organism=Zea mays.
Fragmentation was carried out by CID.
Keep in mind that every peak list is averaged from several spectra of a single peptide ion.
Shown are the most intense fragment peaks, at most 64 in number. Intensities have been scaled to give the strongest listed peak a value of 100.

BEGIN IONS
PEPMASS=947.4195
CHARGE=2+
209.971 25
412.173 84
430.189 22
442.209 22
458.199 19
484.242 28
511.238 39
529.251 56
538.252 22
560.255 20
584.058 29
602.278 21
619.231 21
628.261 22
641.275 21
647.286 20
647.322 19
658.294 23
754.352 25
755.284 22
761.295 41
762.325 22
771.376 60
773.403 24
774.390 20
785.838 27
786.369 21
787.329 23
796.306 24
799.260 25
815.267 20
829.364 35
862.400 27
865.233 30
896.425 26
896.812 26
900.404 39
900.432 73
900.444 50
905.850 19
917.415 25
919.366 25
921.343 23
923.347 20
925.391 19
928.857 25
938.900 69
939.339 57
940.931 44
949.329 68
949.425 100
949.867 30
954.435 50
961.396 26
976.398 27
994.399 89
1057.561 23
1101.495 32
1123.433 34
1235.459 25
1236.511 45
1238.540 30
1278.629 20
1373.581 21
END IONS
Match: ESAAAVELEAEM(ox)SGAC(cam)PR (prob. 90%)
Modifications: oxidation on M12 and carbamidomethylation on C16; Matched intensity: 33%; Bonds covered: 8 of 17
Fragment assignments: y9 = 994.399, b5-H2O = 412.173, b9 = 900.432, prec-NH3++ = 938.900, b8 = 771.376, b6 = 529.251, y11 = 1236.511, b6-H2O = 511.238, y10 = 1123.433, y9-H2O = 976.398, b7 = 658.294, b5 = 430.189, b14-H2O = 1373.581, y5 = 560.255, y8 = 923.347, y6 = 647.286